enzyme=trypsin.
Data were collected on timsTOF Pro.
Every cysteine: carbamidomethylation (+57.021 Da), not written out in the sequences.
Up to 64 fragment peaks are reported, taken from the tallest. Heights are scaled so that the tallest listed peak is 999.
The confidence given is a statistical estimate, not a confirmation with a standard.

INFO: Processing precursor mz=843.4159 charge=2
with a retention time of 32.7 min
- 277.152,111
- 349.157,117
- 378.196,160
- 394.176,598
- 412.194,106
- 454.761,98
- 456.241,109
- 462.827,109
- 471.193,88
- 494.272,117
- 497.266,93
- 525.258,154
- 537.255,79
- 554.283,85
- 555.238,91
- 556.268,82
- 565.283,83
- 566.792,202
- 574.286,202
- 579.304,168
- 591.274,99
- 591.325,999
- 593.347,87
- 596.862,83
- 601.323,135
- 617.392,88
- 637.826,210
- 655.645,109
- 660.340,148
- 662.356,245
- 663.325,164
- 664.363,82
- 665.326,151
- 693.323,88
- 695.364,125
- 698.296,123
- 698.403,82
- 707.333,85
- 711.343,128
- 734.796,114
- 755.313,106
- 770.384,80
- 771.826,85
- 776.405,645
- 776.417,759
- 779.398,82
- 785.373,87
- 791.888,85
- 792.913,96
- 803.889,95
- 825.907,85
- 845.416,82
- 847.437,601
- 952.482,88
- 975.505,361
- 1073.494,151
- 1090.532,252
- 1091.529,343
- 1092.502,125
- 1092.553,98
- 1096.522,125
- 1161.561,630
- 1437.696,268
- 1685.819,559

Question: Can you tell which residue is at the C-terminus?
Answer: Arginine [R].

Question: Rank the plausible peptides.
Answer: FTYLADQANAPYGVR (secure)

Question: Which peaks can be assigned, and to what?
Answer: 394.176 -> b3-H2O+ | 412.194 -> b3+ | 494.272 -> y4+ | 537.255 -> y10-NH3++ | 591.325 -> y5+ | 637.826 -> y12++ | 662.356 -> y6+ | 693.323 -> b6-H2O+ | 711.343 -> b6+ | 776.405 -> y7+ | 847.437 -> y8+ | 975.505 -> y9+ | 1073.494 -> y10-NH3+ | 1090.532 -> y10+ | 1161.561 -> y11+ | 1437.696 -> y13+ | 1685.819 -> parent+

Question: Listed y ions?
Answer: y4, y5, y6, y7, y8, y9, y10, y11, y12 and y13.

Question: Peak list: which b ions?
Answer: b3 and b6.